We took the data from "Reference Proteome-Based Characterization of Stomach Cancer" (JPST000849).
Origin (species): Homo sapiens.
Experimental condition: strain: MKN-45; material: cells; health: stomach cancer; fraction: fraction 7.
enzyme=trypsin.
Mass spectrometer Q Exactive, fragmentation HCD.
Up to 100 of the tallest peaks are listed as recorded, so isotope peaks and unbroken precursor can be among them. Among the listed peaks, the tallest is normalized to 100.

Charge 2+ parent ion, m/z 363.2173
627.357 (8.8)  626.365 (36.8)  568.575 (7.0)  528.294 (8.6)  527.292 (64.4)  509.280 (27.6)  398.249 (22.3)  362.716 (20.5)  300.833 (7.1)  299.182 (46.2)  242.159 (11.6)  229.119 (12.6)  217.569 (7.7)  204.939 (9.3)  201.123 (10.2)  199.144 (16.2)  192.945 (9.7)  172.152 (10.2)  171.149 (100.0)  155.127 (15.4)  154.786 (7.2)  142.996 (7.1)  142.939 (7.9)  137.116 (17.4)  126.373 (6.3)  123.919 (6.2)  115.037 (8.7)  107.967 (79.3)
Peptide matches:
#1 VVEVGSK[+8.0142] (0.99)
Modifications: a heavy SILAC label on K7; Elemental formula: C25[13C]6H56N6[15N]2O11; Error: -1.4 ppm; Intensity explained: 67%; Protein: Pyruvate kinase PKM (PKM, P14618); Order not fixed by the main ion series: none
Peak assignments:
* 137.116 = y1-H2O
* 155.127 = y1
* 171.149 = a2
* 172.152 = a2 isotope
* 199.144 = b2
* 201.123 = VE-CO internal
* 229.119 = VE internal
* 242.159 = y2
* 299.182 = y3
* 398.249 = y4
* 509.280 = y5-H2O
* 527.292 = y5
* 528.294 = y5 isotope
* 626.365 = y6